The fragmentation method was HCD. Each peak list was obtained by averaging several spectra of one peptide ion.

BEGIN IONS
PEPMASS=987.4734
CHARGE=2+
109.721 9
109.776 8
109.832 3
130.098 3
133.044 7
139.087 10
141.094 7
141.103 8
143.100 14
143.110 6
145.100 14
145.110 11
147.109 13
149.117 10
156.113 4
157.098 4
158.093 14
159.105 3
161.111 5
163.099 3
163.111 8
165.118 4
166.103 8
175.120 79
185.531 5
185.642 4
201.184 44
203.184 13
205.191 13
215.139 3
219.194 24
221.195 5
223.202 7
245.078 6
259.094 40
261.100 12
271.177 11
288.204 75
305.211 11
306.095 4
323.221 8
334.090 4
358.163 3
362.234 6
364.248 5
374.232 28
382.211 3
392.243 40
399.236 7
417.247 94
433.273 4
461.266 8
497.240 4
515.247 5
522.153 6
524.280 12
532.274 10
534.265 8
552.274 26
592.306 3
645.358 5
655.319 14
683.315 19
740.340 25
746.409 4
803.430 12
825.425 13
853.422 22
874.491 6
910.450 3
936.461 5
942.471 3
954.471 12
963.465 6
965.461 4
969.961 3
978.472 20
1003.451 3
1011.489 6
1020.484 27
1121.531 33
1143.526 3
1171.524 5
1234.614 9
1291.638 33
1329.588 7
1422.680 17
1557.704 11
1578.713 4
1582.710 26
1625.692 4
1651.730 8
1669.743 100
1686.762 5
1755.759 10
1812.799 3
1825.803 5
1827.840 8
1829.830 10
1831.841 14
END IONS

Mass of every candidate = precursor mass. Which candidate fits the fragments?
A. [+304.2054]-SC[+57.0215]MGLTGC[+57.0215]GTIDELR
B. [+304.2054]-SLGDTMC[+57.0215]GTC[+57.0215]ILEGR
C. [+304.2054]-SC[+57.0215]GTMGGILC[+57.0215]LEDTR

Answer: A

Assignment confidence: secure, 99%
Annotation:
417.25  y3
175.12  y1
288.20  y2
392.24  b1
1291.64  y12
1121.53  y10
1020.48  y9
552.27  b2
1582.71  y14
740.34  b4
853.42  b5
978.47  precursor-H2O^2+
683.32  b3
1422.68  y13
158.09  y1-NH3
655.32  a3
825.43  a5
524.28  a2
803.43  y7
954.47  b6
305.21  cleaved tag
271.18  y2-NH3
1557.70  b12
532.27  y4
1234.61  y11
534.27  b2-H2O
133.04  immonium C(cam)
399.24  y3-H2O
1329.59  b10
245.08  int(DE)
1011.49  b7
963.47  y8
1686.76  b13
515.25  y4-NH3
1171.52  b8
364.25  a1
936.46  b6-H2O
645.36  y5
746.41  y6
358.16  int(IDE)
215.14  int(LT)
1143.53  a8
1003.45  y9-NH3